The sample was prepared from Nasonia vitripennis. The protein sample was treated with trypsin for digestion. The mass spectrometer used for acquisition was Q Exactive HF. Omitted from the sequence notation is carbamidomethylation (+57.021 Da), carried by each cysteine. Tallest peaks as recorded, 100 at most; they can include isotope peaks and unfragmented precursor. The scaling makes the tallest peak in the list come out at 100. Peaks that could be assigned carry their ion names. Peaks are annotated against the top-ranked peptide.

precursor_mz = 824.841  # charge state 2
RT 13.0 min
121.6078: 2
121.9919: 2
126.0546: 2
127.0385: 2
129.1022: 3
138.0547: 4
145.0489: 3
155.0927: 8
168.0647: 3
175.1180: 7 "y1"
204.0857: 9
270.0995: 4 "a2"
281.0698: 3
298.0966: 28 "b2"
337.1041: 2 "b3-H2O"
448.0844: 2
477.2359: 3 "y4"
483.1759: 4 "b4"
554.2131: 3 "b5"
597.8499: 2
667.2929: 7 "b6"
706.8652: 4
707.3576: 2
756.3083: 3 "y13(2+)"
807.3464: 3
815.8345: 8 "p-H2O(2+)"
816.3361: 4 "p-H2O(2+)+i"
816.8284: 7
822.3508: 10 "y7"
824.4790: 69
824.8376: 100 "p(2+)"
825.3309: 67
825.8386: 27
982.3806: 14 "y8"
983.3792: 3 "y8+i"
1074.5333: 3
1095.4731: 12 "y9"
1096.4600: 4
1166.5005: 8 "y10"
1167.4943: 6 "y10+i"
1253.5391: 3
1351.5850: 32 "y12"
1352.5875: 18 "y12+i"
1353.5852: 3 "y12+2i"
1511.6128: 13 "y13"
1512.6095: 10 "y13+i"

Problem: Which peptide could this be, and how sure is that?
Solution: HCGQALCANCSSQR
Match confidence: confident

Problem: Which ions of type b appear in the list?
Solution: b2, b4, b5 and b6.